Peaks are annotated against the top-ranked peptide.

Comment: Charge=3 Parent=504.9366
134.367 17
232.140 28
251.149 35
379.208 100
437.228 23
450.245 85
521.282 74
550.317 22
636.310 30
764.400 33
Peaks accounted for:
mz,ion
232.140,y2
251.149,int. IH
379.208,y3
437.228,b3
450.245,y4
521.282,y5
550.317,b4
636.310,y6
Best hit: WIHLVDLDAAFGR
P(correct): 99%
Next best: n/a
Modifications: none | Precursor error: -0.3 ppm | Intensity explained: 89% | Backbone bonds with an ion: 7 of 12 | Residues the ladder does not order: W1-H3, V5-L7, G12-R13

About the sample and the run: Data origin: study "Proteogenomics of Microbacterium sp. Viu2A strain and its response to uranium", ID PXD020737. Origin (species): Microbacterium sp. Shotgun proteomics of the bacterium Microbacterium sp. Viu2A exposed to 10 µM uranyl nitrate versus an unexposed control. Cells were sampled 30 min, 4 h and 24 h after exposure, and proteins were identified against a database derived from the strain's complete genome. The sample: strain: Viu2A. Digestion protease: trypsin. MS used: Q Exactive HF.